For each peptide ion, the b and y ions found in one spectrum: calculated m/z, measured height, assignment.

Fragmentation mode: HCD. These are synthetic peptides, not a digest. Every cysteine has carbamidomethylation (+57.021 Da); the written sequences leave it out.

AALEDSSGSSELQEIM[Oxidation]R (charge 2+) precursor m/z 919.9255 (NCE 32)
[143.081,0.365][b2] [175.119,0.406][y1] [256.166,1.000][b3] [322.154,0.564][y2] [385.208,0.342][b4] [435.238,0.583][y3]
[500.235,0.129][b5] [511.253,0.025][y8++] [564.281,0.771][y4] [587.267,0.145][b6] [626.796,0.015][y11++] [670.312,0.020][y12++]
[692.340,0.755][y5] [731.321,0.073][b8] [805.424,0.629][y6] [818.353,0.079][b9] [848.888,0.028][y15++] [905.385,0.036][b10]
[934.466,0.357][y7] [1021.498,0.611][y8] [1034.427,0.054][b11] [1108.530,0.421][y9] [1165.552,0.962][y10] [1252.584,0.682][y11]
[1339.616,0.593][y12] [1404.613,0.012][b14] [1454.643,0.592][y13] [1583.685,0.211][y14] [1696.769,0.012][y15]

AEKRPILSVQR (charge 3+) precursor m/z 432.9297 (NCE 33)
[175.119,0.262][y1] [201.087,0.117][b2] [201.627,0.013][y3++] [243.145,0.035][b4++] [245.143,0.006][y4++] [291.672,0.025][b5++]
[303.178,0.152][y2] [329.182,0.007][b3] [348.214,0.052][b6++] [402.246,0.140][y3] [404.756,0.020][b7++] [406.753,0.012][y7++]
[448.272,0.011][b8++] [484.804,0.174][y8++] [489.278,0.690][y4] [548.851,1.000][y9++] [582.336,0.014][b5] [602.362,0.224][y5]
[613.372,0.436][y10++] [695.420,0.075][b6] [715.446,0.022][y6] [808.504,0.016][b7] [812.499,0.180][y7] [895.536,0.008][b8]

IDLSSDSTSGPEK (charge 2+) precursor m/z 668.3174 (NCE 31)
[147.113,0.322][y1] [229.118,0.680][b2] [342.202,0.122][b3] [373.208,0.118][y3] [429.234,0.066][b4] [430.230,0.249][y4]
[517.262,0.193][y5] [618.309,0.114][y6] [705.341,0.264][y7] [820.368,0.292][y8] [907.400,0.699][y9] [994.432,1.000][y10]
[1107.516,0.309][y11] [1222.543,0.201][y12]

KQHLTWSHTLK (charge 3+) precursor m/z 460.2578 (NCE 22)
[147.113,0.379][y1] [249.655,0.070][y4++] [254.156,0.191][b4++] [257.161,0.062][b2] [260.197,0.112][y2] [293.171,0.124][y5++]
[304.679,0.944][b5++] [361.245,0.111][y3] [386.211,0.376][y6++] [394.220,0.492][b3] [397.719,0.307][b6++] [436.735,0.391][y7++]
[441.235,0.259][b7++] [493.277,0.349][y8++] [498.303,0.226][y4] [507.304,0.218][b4] [509.764,0.140][b8++] [560.288,0.325][b9++]
[561.806,0.644][y9++] [585.336,0.788][y5] [616.830,0.892][b10++] [625.836,0.732][y10++] [771.415,1.000][y6] [794.431,0.040][b6]
[872.462,0.382][y7] [881.463,0.043][b7] [985.547,0.069][y8]

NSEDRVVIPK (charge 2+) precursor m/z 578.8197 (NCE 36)
[147.113,0.209][y1] [202.082,0.026][b2] [244.166,1.000][y2] [301.630,0.010][b5++] [331.125,0.005][b3] [351.164,0.041][b6++]
[357.250,0.036][y3] [400.698,0.007][b7++] [602.253,0.086][b5] [701.321,0.173][b6] [711.488,0.009][y6] [800.390,0.550][b7]
[826.515,0.020][y7] [913.474,0.694][b8] [955.557,0.030][y8] [1042.589,0.009][y9]

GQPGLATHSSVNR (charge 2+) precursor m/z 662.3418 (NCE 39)
[175.119,1.000][y1] [186.087,0.442][b2] [283.140,0.081][b3] [350.180,0.124][y6++] [436.223,0.112][y8++] [475.262,0.125][y4]
[521.275,0.219][y10++] [562.294,0.803][y5] [569.802,0.513][y11++] [575.286,0.090][b12++] [699.353,0.819][y6] [800.401,0.896][y7]
[871.438,0.783][y8] [984.522,0.125][y9] [1041.544,0.385][y10] [1138.596,0.939][y11]

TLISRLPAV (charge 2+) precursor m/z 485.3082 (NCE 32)
[118.086,0.036][y1] [215.139,0.238][b2] [286.176,0.088][y3] [328.223,0.009][b3] [342.724,0.004][b6++] [378.242,0.010][y7++]
[391.250,0.003][b7++] [399.260,0.009][y4] [434.784,0.003][y8++] [555.361,0.035][y5] [571.356,0.051][b5] [642.393,0.443][y6]
[684.440,0.048][b6] [755.477,1.000][y7] [852.530,0.026][b8] [868.561,0.030][y8]

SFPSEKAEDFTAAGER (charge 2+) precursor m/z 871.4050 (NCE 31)
[175.119,0.035][y1] [235.108,0.046][b2] [332.160,0.006][b3] [361.183,0.015][y3] [419.193,0.004][b4] [432.220,0.017][y4]
[503.257,0.027][y5] [548.235,0.006][b5] [597.791,0.044][y11++] [604.305,0.029][y6] [662.312,0.031][y12++] [676.330,0.006][b6]
[705.828,0.046][y13++] [747.367,0.033][b7] [751.373,0.100][y7] [754.355,1.000][y14++] [827.889,0.040][y15++] [866.400,0.070][y8]
[876.410,0.015][b8] [991.437,0.021][b9] [995.443,0.114][y9] [1066.480,0.237][y10] [1194.575,0.090][y11] [1323.618,0.027][y12]
[1410.650,0.047][y13] [1507.702,0.063][y14]

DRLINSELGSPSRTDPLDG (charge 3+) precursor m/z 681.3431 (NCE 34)
[191.066,0.331][y2] [272.135,0.033][b2] [306.677,0.031][b5++] [350.193,0.025][b6++] [385.219,0.041][b3] [401.203,0.088][y4]
[414.714,0.020][b7++] [479.235,0.032][y9++] [498.303,0.142][b4] [612.346,0.181][b5] [699.378,0.196][b6] [713.376,0.054][b13++]
[763.900,0.113][b14++] [821.413,1.000][b15++] [828.421,0.855][b7] [860.411,0.030][y8] [869.940,0.189][b16++] [926.482,0.192][b17++]
[941.505,0.078][b8] [957.464,0.306][y9] [998.527,0.151][b9] [1044.496,0.048][y10] [1085.559,0.067][b10] [1101.517,0.193][y11]
[1214.601,0.028][y12]

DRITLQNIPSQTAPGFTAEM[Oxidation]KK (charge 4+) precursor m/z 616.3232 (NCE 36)
[147.113,0.168][y1] [272.135,0.035][b2] [275.208,0.044][y2] [362.189,0.031][y6++] [364.208,0.111][b6++] [385.219,0.024][b3]
[421.230,0.197][b7++] [422.243,0.064][y3] [435.723,0.021][y7++] [477.772,0.100][b8++] [486.267,0.179][b4] [503.585,0.111][y14+++]
[512.760,0.195][y9++] [526.298,0.012][b9++] [548.279,0.036][y10++] [551.286,0.042][y4] [598.803,0.028][y11++] [599.351,0.342][b5]
[622.323,0.122][y5] [662.832,0.048][y12++] [706.348,0.078][y13++] [723.371,0.165][y6] [727.410,0.396][b6] [754.874,0.474][y14++]
[811.416,0.026][y15++] [841.453,1.000][b7] [870.439,0.029][y7] [870.457,0.029][b16++] [954.537,0.098][b8] [1024.513,0.458][y9]
[1095.550,0.080][y10] [1196.598,0.056][y11]

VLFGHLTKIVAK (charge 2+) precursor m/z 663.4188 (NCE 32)
[147.113,1.000][y1] [213.160,0.809][b2] [218.150,0.945][y2] [317.218,0.406][y3] [430.302,0.139][y4] [448.771,0.110][b8++]
[455.298,0.154][y8++] [483.808,0.136][y9++] [554.309,0.298][b5] [557.343,0.179][y10++] [613.885,0.088][y11++] [659.445,0.281][y6]
[667.393,0.309][b6]

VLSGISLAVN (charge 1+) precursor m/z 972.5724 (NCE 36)
[133.061,0.403][y1] [213.160,0.973][b2] [232.129,0.341][y2] [300.192,0.503][b3] [303.166,0.040][y3] [357.213,1.000][b4]
[470.297,0.349][b5] [557.329,0.324][b6] [670.413,0.090][b7] [741.451,0.062][b8]

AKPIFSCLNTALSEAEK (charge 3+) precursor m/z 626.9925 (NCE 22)
[147.113,0.049][y1] [200.139,0.537][b2] [276.155,0.024][y2] [338.679,0.058][y6++] [347.193,0.055][y3] [374.198,0.031][y7++]
[402.707,0.048][b7++] [410.276,0.073][b4] [424.722,0.099][y8++] [459.249,0.050][b8++] [476.235,0.073][y4] [481.743,0.052][y9++]
[516.271,0.144][b9++] [538.285,0.023][y10++] [557.345,0.100][b5] [563.267,0.557][y5] [566.795,0.344][b10++] [602.313,0.179][b11++]
[618.300,0.050][y11++] [644.377,0.036][b6] [658.855,0.033][b12++] [661.816,0.068][y12++] [676.351,1.000][y6] [702.371,0.015][b13++]
[735.351,0.087][y13++] [747.388,0.583][y7] [802.411,0.007][b15++] [804.407,0.145][b7] [840.419,0.436][y15++] [848.436,0.392][y8]
[866.932,0.008][b16++] [917.491,0.114][b8] [962.479,0.290][y9] [1031.534,0.096][b9] [1075.563,0.048][y10] [1132.582,0.034][b10]
[1203.619,0.047][b11] [1322.626,0.008][y12] [1469.694,0.008][y13]

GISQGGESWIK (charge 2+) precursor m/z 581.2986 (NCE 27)
[147.113,0.144][y1] [171.113,0.248][b2] [258.145,0.097][b3] [260.197,0.060][y2] [386.203,0.025][b4] [443.225,0.020][b5]
[446.276,0.032][y3] [452.730,0.081][y8++] [496.246,0.297][y9++] [500.246,0.008][b6] [533.308,0.088][y4] [629.289,0.011][b7]
[662.351,0.038][y5] [719.372,0.175][y6] [776.394,1.000][y7] [902.400,0.010][b9] [904.452,0.121][y8] [991.484,0.566][y9]
[1015.484,0.013][b10]